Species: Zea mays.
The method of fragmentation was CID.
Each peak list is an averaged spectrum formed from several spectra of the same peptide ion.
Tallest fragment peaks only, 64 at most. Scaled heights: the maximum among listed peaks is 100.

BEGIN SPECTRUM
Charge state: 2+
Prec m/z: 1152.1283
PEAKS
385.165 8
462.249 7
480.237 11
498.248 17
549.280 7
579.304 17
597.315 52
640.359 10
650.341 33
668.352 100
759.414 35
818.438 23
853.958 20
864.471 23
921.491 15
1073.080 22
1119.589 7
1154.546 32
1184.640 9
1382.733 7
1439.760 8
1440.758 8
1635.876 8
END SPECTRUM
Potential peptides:
1. SAPELVAPVGPTPGGTLPLSSIDK [0.90]
Modifications: none; Chemical formula: C103H171N25O34; Theoretical neutral mass: 2302.2420 Da; Matched intensity: 93%; Residues whose order the peaks leave open: S1-A2, P3-E4, P8-V9, P11-T12, P13-L17, P18-L19, S21-K24
Peak labels:
- b(4), 385.165
- y(4), 462.249
- b(5)-H2O, 480.237
- b(5), 498.248
- y(5), 549.280
- b(6)-H2O, 579.304
- b(6), 597.315
- a(7), 640.359
- b(7)-H2O, 650.341
- b(7), 668.352
- y(7), 759.414
- y(17)²⁺, 818.438
- y(18)²⁺, 853.958
- b(9), 864.471
- b(10), 921.491
- y(22)²⁺, 1073.080
- b(12), 1119.589
- y(12), 1184.640
- y(14), 1382.733
- y(15), 1439.760
- y(15) isotope, 1440.758
- y(17), 1635.876